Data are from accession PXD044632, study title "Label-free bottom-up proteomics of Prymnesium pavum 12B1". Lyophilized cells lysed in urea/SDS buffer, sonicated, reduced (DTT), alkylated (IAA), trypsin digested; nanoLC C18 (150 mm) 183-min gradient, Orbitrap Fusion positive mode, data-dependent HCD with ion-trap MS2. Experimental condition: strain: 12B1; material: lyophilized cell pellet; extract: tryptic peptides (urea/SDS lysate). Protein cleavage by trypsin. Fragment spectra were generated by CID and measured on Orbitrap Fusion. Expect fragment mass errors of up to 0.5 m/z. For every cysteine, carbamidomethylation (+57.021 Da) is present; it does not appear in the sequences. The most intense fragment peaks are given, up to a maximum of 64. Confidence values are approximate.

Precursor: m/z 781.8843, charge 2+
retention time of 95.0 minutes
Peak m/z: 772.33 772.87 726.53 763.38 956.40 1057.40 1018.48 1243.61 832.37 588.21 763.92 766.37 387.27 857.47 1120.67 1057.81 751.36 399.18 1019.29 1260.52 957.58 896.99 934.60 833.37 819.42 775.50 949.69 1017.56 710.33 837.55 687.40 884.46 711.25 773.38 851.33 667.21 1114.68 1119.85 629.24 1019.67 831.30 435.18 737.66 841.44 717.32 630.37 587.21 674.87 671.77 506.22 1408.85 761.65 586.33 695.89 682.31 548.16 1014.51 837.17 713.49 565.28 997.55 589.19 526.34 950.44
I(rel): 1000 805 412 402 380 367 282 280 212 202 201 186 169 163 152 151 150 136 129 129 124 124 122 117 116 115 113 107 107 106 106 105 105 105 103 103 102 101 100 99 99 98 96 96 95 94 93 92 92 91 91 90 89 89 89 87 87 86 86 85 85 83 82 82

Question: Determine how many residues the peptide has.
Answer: Residue count: 14.

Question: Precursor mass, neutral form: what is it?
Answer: 1561.754 Da, which is the difference m/z − 1.00728 multiplied by 2.

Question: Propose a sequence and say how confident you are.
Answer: YGVGETDDPLEVLR
Conf.: 99%

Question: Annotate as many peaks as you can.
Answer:
- 387.27: y3
- 506.22: b5
- 629.24: y5
- 726.53: y6
- 772.87: precursor-H2O++
- 837.17: b8
- 841.44: y7
- 956.40: y8
- 957.58: y8 13C
- 1057.40: y9
- 1243.61: y11

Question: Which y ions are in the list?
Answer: y3, y5, y6, y7, y8, y9 and y11.

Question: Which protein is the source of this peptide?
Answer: shikimate kinase (AB1Y20_000688, A0AB34K8V7), residues 460 to 473.

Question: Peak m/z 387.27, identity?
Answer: m/z 387.27 is identified as y3, representing the last 3 residues (VLR), charge 1+.